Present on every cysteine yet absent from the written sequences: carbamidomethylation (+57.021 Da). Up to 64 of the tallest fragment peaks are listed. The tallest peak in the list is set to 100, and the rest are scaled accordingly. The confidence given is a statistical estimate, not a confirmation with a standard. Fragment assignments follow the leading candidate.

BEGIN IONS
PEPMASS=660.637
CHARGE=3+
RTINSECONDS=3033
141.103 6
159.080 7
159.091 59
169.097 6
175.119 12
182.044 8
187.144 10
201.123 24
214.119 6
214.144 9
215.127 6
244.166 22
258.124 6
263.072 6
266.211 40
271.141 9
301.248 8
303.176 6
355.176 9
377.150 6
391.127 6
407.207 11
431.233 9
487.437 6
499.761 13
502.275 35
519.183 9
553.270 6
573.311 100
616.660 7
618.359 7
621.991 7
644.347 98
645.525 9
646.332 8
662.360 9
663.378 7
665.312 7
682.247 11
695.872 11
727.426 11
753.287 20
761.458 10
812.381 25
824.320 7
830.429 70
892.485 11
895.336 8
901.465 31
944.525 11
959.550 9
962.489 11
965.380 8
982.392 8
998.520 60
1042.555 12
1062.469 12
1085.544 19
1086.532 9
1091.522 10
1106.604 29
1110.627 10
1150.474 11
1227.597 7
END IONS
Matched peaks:
175.119 y1 +R
303.176 y2 +Q
431.233 y3 +Q
502.275 y4 +A
573.311 y5 +A
644.347 y6 +A
830.429 y7 +W
901.465 y8 +A
998.520 y9 +P
499.761 y9^2
1085.544 y10 +S
263.072 b2 +DM[Oxidation]
391.127 b4 +GA
519.183 b5 +Q
682.247 b6 +Y
753.287 b7 +A
824.320 b8 +A
982.392 b10 +AS
1150.474 b12 +PA
407.207 y7-NH3^2
965.380 b10-NH3
141.103 internal PA-CO
169.097 internal PA
214.119 internal AAA
258.124 internal AW
271.141 internal AAQ
355.176 internal PAW
159.091 imm(W)
Possible identities: {"DM[Oxidation]GAQYAAASPAWAAAQQR": "99%"}
Modifications: oxidation on M2; Formula: C84H126N26O28S; Monoisotopic mass: 1978.8956 Da; From protein: AT-rich interactive domain-containing protein 1B (ARID1B, Q8NFD5); Protein positions: 561-579; Order taken from the database: D1-M2, G3-A4

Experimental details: Organism(s): Homo sapiens. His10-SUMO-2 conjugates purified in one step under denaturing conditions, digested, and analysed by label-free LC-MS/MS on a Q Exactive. Experimental condition: strain: U2OS; extract: His10-SUMO-2 conjugate purification (denaturing). Proteolysis was carried out with trypsin. These are HCD spectra.